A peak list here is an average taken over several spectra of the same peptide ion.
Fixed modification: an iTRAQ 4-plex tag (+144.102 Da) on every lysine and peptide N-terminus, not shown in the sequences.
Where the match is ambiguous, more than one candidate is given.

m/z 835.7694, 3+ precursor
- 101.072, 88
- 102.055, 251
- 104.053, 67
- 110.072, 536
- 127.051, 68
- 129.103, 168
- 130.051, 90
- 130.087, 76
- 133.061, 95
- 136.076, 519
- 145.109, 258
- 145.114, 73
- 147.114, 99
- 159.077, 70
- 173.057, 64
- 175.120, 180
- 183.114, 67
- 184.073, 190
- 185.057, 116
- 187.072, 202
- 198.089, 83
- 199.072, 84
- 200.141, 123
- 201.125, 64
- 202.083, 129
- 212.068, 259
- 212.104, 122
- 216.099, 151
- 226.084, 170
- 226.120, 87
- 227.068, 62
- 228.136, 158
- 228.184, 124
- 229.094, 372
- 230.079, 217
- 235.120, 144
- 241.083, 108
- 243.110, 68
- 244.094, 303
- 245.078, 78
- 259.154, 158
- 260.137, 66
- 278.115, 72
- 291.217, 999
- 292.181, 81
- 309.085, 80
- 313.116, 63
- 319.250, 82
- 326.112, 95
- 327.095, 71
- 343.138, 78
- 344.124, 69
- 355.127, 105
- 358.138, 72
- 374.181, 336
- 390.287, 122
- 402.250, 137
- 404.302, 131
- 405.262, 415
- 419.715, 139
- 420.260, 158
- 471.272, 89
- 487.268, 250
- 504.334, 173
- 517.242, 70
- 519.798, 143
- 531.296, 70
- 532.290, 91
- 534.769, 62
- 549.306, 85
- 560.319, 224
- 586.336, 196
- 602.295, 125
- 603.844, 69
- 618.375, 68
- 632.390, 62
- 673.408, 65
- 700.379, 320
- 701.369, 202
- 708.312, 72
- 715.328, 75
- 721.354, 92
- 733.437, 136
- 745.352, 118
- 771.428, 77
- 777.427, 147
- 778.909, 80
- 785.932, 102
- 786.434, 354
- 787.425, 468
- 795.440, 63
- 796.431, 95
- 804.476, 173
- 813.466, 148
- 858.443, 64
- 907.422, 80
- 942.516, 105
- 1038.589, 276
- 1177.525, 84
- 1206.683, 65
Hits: {"NDIVNIENENPAPHATNNIK": "99%"}
Modifications: only the fixed ones; Elemental formula: C101[13C]6H173N31[15N]2O36; Theoretical neutral mass: 2504.2863 Da; Intensity explained: 33%; Backbone bonds with an ion: 15 of 19; Protein match: Eukaryotic translation initiation factor 2-alpha kinase PK4 (PK4, C6KTB8); Order not shown by the fragments: N8-N10, P11-A12
Explained peaks:
102.06	imm(E)
110.07	imm(H)
145.11	tag ion
259.15	b1
291.22	y1
358.14	int. NEN
374.18	b2
404.30	y2
471.27	y7++
487.27	b3
519.80	y8++
586.34	b4
603.84	y10++
632.39	y4
700.38	b5
733.44	y5
796.43	b6-NH3
804.48	y6
813.47	b6
942.52	b7
1038.59	y8
1206.68	y10

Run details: The sample is from Plasmodium falciparum. Fragmentation type: HCD.